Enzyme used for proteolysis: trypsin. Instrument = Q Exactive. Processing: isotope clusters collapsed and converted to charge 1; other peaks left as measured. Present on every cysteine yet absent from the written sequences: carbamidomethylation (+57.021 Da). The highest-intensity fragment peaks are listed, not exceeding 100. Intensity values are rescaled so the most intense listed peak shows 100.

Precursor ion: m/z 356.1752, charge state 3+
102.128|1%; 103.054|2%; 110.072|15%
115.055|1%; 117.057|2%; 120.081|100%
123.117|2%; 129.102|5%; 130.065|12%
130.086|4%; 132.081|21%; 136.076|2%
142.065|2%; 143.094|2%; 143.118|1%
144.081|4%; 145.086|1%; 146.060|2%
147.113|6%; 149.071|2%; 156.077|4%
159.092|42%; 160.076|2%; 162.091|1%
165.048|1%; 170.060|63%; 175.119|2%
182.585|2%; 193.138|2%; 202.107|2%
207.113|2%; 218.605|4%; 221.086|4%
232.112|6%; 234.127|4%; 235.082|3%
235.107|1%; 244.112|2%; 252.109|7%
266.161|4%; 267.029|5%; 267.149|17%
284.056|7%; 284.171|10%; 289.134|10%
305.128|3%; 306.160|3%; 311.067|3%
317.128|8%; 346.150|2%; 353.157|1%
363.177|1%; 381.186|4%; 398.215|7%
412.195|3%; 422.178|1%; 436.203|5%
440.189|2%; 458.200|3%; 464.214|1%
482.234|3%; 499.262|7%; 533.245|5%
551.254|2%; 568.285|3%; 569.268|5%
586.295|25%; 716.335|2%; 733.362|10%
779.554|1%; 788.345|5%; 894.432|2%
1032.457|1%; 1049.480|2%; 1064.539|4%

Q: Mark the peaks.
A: 147.113 -> y1; 284.171 -> y2; 398.215 -> y3; 499.262 -> y4; 586.295 -> y5; 733.362 -> y6; 129.102 -> y1-H2O; 130.086 -> y1-NH3; 266.161 -> y2-H2O; 381.186 -> y3-NH3; 482.234 -> y4-NH3; 568.285 -> y5-H2O; 569.268 -> y5-NH3; 716.335 -> y6-NH3; 306.160 -> a2; 207.113 -> internal FS-CO; 235.107 -> internal FS; 252.109 -> internal NH; 353.157 -> internal TNH; 440.189 -> internal STNH; 110.072 -> Imm-H; 120.081 -> Imm-F; 159.092 -> Imm-W

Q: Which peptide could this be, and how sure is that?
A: WFFSTNHK [0.99]